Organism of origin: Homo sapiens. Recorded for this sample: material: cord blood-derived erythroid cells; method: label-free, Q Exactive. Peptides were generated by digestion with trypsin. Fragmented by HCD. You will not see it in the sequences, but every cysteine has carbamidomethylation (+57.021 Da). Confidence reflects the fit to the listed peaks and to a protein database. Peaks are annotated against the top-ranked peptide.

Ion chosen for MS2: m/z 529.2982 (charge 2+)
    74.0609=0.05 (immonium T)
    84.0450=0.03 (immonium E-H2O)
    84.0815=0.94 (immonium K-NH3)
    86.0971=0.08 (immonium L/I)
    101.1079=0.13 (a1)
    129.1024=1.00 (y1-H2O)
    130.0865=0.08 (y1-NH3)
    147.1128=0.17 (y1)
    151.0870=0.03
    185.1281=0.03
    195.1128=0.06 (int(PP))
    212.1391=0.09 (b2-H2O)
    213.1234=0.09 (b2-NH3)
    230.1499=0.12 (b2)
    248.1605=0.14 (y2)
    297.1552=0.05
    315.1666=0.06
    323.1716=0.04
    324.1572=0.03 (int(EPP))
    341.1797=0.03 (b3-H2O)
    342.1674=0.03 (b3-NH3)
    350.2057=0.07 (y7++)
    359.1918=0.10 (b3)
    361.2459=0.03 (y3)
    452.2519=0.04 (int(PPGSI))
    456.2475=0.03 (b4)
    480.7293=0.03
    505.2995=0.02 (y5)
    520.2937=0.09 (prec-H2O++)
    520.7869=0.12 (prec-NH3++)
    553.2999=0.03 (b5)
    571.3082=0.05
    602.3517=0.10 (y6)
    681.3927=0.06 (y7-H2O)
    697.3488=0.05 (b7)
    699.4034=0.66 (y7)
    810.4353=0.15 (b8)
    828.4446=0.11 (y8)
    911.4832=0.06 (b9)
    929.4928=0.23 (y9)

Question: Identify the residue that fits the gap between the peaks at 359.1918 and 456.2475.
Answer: Gap: 97.0557 | Match: proline (P) | Residue mass: 97.0528

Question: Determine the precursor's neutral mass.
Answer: Subtract 1.00728 from the m/z and multiply the result by 2: 1056.582 Da.

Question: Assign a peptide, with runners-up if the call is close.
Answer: KTEPPGSITK
Conf.: 99%

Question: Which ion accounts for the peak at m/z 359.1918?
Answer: The peak at m/z 359.1918 comes from b3, that is, the first 3 residues (KTE), charge 1+.

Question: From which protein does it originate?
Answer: Hemogen (HEMGN, Q9BXL5), residues 107 to 116.